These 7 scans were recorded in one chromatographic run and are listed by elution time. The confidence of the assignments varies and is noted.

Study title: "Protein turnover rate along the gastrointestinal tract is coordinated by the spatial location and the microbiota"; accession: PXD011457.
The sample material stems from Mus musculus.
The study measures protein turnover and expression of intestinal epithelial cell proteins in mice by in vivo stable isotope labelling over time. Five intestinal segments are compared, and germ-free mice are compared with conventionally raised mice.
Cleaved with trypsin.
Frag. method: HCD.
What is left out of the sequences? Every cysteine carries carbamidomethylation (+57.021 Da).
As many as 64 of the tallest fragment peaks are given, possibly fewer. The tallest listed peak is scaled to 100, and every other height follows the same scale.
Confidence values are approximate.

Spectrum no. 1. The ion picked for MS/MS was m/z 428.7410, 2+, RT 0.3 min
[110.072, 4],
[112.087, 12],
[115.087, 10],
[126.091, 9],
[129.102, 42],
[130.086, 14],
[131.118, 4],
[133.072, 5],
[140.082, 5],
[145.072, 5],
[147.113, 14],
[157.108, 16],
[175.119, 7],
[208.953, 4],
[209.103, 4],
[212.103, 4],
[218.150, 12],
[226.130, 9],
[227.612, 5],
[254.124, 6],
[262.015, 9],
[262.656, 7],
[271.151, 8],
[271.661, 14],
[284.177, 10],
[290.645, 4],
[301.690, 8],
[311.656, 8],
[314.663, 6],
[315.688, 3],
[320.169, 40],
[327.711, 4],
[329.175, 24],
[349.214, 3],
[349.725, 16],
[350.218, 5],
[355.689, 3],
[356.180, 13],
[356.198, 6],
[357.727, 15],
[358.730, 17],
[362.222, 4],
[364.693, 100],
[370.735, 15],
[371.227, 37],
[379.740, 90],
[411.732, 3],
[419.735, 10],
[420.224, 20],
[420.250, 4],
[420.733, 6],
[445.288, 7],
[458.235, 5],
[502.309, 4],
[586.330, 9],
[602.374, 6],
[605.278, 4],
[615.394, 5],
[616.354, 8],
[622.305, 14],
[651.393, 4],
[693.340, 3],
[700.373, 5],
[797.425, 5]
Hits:
- RNPRDAK [0.80]
- other [0.20]
Ions assigned: 112.087 [imm R-NH3], 129.102 [y1-H2O+], 130.086 [y1-NH3+], 147.113 [y1+], 218.150 [y2+], 254.124 [b2-NH3+], 262.656 [b4++], 271.151 [b2+], 311.656 [b5-NH3++], 320.169 [b5++], 355.689 [b6++], 419.735 [prec-H2O++], 420.224 [prec-NH3++], 586.330 [y5+], 622.305 [b5-NH3+], 693.340 [b6-NH3+], 700.373 [y6+]

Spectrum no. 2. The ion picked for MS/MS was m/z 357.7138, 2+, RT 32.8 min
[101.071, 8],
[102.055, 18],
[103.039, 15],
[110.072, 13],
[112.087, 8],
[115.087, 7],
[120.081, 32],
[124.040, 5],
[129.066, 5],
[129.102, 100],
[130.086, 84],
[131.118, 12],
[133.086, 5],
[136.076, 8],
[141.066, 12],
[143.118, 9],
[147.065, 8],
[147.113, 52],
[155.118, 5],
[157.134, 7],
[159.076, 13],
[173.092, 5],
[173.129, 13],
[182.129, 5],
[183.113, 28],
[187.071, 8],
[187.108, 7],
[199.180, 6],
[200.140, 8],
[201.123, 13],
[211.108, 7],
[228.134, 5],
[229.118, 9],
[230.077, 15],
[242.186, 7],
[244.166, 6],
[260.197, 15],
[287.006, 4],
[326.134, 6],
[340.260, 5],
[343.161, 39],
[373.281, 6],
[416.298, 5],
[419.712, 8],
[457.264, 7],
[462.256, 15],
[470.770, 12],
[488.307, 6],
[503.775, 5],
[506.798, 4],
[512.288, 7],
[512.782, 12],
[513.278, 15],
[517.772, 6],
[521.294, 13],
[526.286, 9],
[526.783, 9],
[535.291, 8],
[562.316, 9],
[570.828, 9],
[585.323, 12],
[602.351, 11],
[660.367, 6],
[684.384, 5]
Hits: no peptide assigned

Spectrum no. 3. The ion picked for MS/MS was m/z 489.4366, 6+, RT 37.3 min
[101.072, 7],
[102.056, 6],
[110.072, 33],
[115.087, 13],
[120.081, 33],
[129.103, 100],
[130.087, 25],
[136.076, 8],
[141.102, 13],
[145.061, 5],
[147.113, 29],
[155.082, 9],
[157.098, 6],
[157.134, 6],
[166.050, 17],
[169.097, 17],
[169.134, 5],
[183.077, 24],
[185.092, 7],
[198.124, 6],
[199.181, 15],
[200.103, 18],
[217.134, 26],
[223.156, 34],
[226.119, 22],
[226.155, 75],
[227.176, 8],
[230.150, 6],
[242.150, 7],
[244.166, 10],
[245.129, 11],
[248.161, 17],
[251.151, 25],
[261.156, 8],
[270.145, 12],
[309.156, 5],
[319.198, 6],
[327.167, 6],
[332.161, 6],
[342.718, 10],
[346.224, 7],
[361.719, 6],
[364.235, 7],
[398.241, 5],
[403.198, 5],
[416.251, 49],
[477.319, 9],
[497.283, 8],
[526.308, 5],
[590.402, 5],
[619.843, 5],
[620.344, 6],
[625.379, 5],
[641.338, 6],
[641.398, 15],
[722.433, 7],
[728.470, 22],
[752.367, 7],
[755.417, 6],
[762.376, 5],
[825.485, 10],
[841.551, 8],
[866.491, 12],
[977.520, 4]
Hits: no confident match

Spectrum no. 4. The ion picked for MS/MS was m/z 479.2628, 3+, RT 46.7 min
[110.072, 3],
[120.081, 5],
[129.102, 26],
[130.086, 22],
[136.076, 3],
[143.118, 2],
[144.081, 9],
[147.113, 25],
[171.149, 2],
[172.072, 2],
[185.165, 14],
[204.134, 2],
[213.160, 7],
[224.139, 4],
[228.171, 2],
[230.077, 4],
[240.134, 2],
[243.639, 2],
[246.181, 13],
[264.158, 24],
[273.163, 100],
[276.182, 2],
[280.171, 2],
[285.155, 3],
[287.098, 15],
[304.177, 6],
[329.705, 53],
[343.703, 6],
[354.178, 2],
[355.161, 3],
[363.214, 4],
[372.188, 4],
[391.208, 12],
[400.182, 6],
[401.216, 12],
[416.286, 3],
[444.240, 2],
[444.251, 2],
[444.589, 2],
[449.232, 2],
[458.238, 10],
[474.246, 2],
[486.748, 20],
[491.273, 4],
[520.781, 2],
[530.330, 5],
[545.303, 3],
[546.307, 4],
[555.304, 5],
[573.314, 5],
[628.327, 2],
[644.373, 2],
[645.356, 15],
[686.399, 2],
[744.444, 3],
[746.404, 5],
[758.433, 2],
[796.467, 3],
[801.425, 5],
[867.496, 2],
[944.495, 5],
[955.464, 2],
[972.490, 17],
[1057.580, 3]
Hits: unassigned

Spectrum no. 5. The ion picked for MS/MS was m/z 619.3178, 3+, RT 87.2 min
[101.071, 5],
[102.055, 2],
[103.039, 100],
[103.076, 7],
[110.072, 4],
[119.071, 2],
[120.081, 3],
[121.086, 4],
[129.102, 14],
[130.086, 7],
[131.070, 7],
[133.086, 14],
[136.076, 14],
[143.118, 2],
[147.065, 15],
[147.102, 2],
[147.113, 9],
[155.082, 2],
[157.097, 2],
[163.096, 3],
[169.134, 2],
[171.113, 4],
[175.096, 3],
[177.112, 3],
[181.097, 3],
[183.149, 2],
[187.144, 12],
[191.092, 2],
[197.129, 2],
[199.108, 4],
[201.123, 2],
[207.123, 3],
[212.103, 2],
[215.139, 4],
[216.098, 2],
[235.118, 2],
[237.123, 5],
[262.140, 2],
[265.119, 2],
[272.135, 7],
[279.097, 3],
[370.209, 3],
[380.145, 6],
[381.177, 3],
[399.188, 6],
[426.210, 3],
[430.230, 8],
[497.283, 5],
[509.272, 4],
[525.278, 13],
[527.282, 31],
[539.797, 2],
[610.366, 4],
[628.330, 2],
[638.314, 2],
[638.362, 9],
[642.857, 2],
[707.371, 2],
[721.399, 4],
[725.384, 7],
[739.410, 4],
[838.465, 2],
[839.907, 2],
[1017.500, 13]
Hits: unassigned

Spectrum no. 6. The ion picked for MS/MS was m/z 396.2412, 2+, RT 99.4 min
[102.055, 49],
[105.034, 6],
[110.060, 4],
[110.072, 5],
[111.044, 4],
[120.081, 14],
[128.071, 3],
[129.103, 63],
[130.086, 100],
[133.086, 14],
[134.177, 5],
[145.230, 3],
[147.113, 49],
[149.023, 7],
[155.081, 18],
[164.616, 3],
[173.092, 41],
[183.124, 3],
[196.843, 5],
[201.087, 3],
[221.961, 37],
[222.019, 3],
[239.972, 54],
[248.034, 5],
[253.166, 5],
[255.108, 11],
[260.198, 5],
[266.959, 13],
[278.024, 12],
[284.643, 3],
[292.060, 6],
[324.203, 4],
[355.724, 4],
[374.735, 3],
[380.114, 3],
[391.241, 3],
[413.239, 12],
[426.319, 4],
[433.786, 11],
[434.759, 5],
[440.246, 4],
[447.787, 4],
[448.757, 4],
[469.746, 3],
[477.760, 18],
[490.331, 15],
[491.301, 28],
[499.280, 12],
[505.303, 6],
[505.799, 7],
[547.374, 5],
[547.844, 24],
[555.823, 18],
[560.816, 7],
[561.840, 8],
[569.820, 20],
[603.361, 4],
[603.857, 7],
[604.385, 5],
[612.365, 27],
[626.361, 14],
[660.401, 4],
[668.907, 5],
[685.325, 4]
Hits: not identified

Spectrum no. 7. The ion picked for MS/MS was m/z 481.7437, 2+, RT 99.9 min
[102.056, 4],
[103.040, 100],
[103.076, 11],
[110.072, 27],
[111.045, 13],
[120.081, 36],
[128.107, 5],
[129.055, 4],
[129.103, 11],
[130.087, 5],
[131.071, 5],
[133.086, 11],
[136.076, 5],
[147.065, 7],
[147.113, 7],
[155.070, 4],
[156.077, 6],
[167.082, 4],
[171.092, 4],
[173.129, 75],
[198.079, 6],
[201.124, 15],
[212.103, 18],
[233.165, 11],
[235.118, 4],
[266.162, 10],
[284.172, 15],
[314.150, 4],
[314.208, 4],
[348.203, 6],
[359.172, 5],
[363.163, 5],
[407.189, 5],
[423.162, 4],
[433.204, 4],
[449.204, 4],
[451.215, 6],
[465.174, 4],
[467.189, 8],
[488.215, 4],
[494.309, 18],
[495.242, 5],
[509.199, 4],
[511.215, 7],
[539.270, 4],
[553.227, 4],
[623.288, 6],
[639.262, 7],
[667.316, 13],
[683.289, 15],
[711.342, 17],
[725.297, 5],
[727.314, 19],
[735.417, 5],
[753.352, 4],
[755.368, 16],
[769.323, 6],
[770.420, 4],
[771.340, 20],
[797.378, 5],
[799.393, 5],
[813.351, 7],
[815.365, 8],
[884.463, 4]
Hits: no confident match